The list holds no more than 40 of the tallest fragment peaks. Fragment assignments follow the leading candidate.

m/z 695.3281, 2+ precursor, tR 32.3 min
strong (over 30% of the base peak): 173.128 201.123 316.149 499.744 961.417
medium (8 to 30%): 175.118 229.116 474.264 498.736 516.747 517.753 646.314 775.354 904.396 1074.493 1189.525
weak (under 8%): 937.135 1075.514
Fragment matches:
173.13 → a2
175.12 → y1
201.12 → b2
229.12 → internal LD
316.15 → b3
474.26 → y4
646.31 → y6
775.35 → y7
904.40 → y8
961.42 → y9
1074.49 → y10
1189.53 → y11
Possible identities:
1. SLDIGEEGDEAVR (99%)
Monoisotopic mass: 1388.6420 Da
Precursor error: -0.2 ppm
Matched intensity: 83%
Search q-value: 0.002
Order not fixed by the main ion series: S1-L2, G8-D9, E10-V12

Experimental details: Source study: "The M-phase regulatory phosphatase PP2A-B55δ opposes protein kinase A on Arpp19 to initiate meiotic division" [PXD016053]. Sampled organism(s): Xenopus laevis. The proteins were cleaved with trypsin. Tandem mass spectra were obtained on Q Exactive Plus.